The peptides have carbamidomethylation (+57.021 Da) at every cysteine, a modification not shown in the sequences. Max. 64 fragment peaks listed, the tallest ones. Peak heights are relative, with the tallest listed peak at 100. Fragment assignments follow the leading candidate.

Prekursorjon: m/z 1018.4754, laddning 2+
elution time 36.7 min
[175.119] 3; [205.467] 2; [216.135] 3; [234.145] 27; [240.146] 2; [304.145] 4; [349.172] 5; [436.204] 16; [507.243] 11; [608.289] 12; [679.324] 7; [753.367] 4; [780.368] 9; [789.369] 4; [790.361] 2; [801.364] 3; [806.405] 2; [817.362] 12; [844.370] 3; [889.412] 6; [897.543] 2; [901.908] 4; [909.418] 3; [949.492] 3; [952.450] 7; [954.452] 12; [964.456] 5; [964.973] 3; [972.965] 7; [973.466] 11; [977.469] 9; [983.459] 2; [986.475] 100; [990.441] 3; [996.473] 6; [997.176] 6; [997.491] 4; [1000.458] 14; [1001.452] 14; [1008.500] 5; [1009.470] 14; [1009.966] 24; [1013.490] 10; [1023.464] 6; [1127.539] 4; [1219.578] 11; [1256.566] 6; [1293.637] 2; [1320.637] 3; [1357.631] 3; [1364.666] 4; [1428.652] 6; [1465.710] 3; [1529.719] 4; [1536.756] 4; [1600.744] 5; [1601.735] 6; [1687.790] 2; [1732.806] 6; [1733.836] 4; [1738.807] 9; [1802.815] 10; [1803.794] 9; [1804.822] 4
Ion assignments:
234.145	y2 +SK
349.172	y3 +D
436.204	y4 +S
507.243	y5 +A
608.289	y6 +T
679.324	y7 +A
780.368	y8 +T
909.418	y9 +E
1023.464	y10 +N
1219.578	y12 +PV
1320.637	y13 +T
1732.806	y17
304.145	b2 +M(+15.99)R
817.362	b7
1013.490	b9 +PV
1127.539	b10 +N
1256.566	b11 +E
1357.631	b12 +T
1428.652	b13 +A
1529.719	b14 +T
1600.744	b15 +A
1687.790	b16 +S
1802.815	b17 +D
901.908	b17(2+)
216.135	y2-H2O
240.146	b2-CH4SO
753.367	b7-CH4SO
949.492	b9-CH4SO
996.473	b9-NH3
1364.666	b13-CH4SO
1465.710	b14-CH4SO
1738.807	b17-CH4SO
789.369	a7
986.475	parent-CH4SO(2+)
1009.470	parent-H2O(2+)
1009.966	parent-NH3(2+)
1601.735	b15+i
Proposed peptide: M(+15.99)RPNSNTPVNETATASDSK
Conf.: secure, 99%
Mods: oxidation on M1
Molecular formula: C80H134N26O34S
Mass error: +4.2 ppm
Matched intensity: 71%
Cleavages seen: 12 of 18
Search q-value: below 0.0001
Protein: Zinc finger protein 609 (ZNF609, O15014)
Position in protein: 375-393
Precursor neutral mass: 2034.936 Da
Stretches of unproven order: M1-R2, P3-N6, P8-V9, S18-K19

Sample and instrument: Organism: Homo sapiens. The peptides come from proteins digested with trypsin. Tandem mass spectra were obtained on Q Exactive HF by means of HCD fragmentation.